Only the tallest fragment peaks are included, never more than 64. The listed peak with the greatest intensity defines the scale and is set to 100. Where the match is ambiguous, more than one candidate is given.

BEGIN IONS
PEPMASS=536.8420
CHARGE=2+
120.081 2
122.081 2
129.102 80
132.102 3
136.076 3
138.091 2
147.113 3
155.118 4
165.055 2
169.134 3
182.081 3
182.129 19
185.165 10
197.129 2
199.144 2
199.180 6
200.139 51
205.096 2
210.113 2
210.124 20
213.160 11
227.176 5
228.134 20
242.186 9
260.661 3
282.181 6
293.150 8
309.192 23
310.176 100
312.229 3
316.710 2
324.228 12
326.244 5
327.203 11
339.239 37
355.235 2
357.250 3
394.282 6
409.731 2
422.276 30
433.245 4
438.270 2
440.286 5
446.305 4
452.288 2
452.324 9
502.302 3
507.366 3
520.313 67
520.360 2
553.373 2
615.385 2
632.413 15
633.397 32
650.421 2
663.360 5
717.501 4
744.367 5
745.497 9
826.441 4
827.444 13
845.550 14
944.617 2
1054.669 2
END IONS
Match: QVVILPIKY, 99%
Formula: C53H89N11O12; Mass error: +0.2 ppm; Intensity explained: 74%; Protein match: WD_REPEATS_REGION domain-containing protein (CELE_T02H6.1, A9D0C6); Protein positions: 453-461; Species: Caenorhabditis elegans; Neutral mass: 1071.669 Da; Termini: one end was not made by the enzyme
Labelled peaks: 136.076 (Y immonium), 182.081 (y_1), 185.165 (VI-CO internal), 199.144 (VV internal), 199.180 (IL-CO internal), 200.139 (a_2), 210.124 (b_2-H2O), 213.160 (VI internal), 227.176 (IL internal), 228.134 (b_2), 242.186 (IK internal), 260.661 (y_4^2+), 293.150 (y_2-NH3), 309.192 (b_3-H2O), 310.176 (y_2), 312.229 (VVI internal), 324.228 (ILP internal), 326.244 (VIL internal), 327.203 (b_3), 339.239 (PIK internal), 422.276 (b_4-H2O), 440.286 (b_4), 446.305 (b_8^2+), 452.324 (LPIK internal), 502.302 (y_4-H2O), 520.313 (y_4), 553.373 (b_5), 632.413 (b_6-H2O), 633.397 (y_5), 650.421 (b_6), 745.497 (b_7-H2O), 845.550 (y_7), 944.617 (y_8)

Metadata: Sample source (organism): Caenorhabditis elegans. The sample: strain: syp-4::ha(ie29); gfp::cosa-1(meIs8); genotype: HA-tagged SYP-4, GFP-tagged COSA-1; material: meiotic nuclei from germline; time: young adult (48 hours after L1); medium: peptone-enriched nematode growth medium with E. coli OP50; treatment: bait: anti-HA antibody (SYP-4::HA); extract: anti-HA immunoprecipitation, in-gel digestion. Proteins were subjected to digestion with chymotrypsin.